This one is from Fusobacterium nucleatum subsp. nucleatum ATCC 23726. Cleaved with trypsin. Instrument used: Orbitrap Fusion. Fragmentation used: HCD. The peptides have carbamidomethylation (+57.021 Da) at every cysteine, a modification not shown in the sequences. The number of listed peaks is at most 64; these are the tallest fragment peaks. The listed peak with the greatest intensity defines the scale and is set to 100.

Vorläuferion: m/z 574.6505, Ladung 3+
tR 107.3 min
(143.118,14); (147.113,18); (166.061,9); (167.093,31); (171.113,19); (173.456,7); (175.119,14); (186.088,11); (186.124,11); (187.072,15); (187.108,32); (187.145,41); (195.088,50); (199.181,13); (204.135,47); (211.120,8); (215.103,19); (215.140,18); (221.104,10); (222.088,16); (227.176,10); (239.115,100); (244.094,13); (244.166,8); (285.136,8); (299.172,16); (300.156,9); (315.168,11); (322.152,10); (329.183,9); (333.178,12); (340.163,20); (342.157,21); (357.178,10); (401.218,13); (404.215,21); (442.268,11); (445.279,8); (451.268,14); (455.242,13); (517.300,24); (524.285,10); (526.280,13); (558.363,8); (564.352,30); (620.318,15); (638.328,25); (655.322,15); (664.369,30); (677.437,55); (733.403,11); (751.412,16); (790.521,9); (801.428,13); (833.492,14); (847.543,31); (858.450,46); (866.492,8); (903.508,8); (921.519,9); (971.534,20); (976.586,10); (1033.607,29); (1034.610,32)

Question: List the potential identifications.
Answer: THTIANLLGHFLAEGK, 99%

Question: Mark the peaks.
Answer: 143.118 is int LG-CO; 147.113 is y1; 167.093 is y3^2; 171.113 is int LG; 186.088 is int AN; 186.124 is y2-H2O; 187.072 is int EG; 187.108 is y2-NH3; 187.145 is int TI-CO; 195.088 is int GH; 199.181 is int LL-CO; 204.135 is y2; 211.120 is a2; 215.140 is int TI; 221.104 is b2-H2O; 227.176 is int LL; 239.115 is b2; 285.136 is int HF; 299.172 is int IAN; 315.168 is y3-H2O; 322.152 is b3-H2O; 333.178 is y3; 340.163 is b3; 342.157 is int GHF; 401.218 is y7^2; 404.215 is y4; 455.242 is int LGHF; 517.300 is y5; 524.285 is b5; 620.318 is b6-H2O; 638.328 is b6; 664.369 is y6; 733.403 is b7-H2O; 751.412 is b7; 801.428 is y7; 858.450 is y8; 903.508 is b9-H2O; 921.519 is b9; 971.534 is y9

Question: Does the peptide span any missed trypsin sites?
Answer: No missed sites.